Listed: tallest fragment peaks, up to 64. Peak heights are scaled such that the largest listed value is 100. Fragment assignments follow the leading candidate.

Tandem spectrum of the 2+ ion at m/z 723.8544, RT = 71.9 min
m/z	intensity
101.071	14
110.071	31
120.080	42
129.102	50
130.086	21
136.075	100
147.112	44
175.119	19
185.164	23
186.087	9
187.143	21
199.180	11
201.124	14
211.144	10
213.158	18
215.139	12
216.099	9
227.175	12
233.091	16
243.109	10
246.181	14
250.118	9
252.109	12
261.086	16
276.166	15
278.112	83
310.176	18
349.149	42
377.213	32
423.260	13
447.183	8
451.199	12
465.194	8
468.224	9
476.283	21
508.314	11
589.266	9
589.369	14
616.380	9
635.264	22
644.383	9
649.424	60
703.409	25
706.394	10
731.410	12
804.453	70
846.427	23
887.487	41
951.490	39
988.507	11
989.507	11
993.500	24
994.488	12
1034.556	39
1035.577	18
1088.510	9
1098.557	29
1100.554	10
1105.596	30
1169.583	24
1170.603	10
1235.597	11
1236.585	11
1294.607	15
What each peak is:
* 175.119 = y(1) +R
* 276.166 = y(2) +T
* 377.213 = y(3) +T
* 476.283 = y(4) +V
* 589.369 = y(5) +L
* 703.409 = y(6) +N
* 804.453 = y(7) +T
* 951.490 = y(8) +M[Oxidation]
* 1098.557 = y(9) +F
* 1169.583 = y(10) +A
* 278.112 = b(2) +YN
* 349.149 = b(3) +A
* 887.487 = y(8)-CH4SO
* 1034.556 = y(9)-CH4SO
* 1105.596 = y(10)-CH4SO
* 261.086 = b(2)-NH3
* 250.118 = a(2)
* 185.164 = int. LV-CO
* 186.087 = int. NA
* 201.124 = int. VT
* 213.158 = int. LV
* 216.099 = int. TN
* 120.080 = immonium F
* 136.075 = immonium Y
Proposed sequence: YNAFM[Oxidation]TNLVTTR
Match confidence: 99%
Modified residues: oxidation on M5
Elemental formula: C63H99N17O20S
Precursor mass error: -2.1 ppm
Bond coverage: 10 of 11
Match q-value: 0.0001
Neutral mass: 1445.694 Da
Stretches of unproven order: Y1-N2

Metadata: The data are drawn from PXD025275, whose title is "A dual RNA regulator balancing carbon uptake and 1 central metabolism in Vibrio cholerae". Organism(s): Vibrio cholerae O1 biovar El Tor str. N16961. Sample details: material: cell lysate immunoprecipitate; genotype: wild type with empty vector control; treatment: anti-FLAG pull-down; medium: LB; time: mid-log phase. Digest: trypsin. Run on Q Exactive Plus, fragmented with HCD.